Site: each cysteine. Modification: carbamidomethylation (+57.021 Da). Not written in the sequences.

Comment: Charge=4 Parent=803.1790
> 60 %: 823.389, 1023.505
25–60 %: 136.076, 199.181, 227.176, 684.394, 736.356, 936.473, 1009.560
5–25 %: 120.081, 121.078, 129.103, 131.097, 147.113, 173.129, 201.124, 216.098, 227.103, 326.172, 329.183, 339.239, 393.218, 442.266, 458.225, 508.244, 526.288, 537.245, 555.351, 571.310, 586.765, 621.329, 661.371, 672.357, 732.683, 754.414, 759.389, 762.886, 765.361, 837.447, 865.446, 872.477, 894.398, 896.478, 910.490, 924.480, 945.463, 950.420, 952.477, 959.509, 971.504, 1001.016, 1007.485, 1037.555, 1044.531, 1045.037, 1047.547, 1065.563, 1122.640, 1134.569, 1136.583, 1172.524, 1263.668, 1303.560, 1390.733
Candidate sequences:
* IISQLEPEVLSPIKPADDQLSLSDLDM(ox)VK - 0.99
PTMs: oxidation on M27; Chemical formula: C141H237N33O49S; Error: +2.5 ppm; Share of listed intensity explained: 68%; Species: Arabidopsis thaliana; Precursor neutral mass: 3208.687 Da; Order taken from the database: S3-Q4, P7-E8, P12-Q19, M27-V28
Identified fragments: 147.113: y1; 393.218: y3; 508.244: y4; 621.329: y5; 736.356: y6; 823.389: y7; 936.473: y8; 1023.505: y9; 1136.583: y10; 1001.016: y18++; 1044.531: y19++; 227.176: b2; 442.266: b4; 555.351: b5; 684.394: b6; 910.490: b8; 1009.560: b9; 1122.640: b10; 1037.555: b19++; 129.103: y1-H2O; 672.357: y6-CH4SO; 759.389: y7-CH4SO; 872.477: y8-CH4SO; 959.509: y9-CH4SO; 199.181: a2; 173.129: internal IS-CO; 201.124: internal IS; 216.098: internal SQ; 227.103: internal EP; 326.172: internal PEV; 329.183: internal ISQ; 339.239: internal PIK; 458.225: internal SQLE; 526.288: internal PEVLS; 1045.037: y19++ M+1

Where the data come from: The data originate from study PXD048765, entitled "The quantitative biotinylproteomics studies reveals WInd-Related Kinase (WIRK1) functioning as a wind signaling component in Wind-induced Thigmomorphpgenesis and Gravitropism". In terms of species, the sample is from Arabidopsis thaliana. Aerial tissue urea extraction, streptavidin enrichment of biotinylproteins, SDS-PAGE in-gel trypsin digestion, streptavidin enrichment of biotinylpeptides, C18 nanoLC, Orbitrap Fusion Lumos, HCD, data-dependent acquisition. Conditions of this sample: material: aerial parts; treatment: wind 4 m/s for 5 min; genotype: MKK2-TurboID transgenic. The mass spectrometer used for acquisition was Orbitrap Fusion Lumos.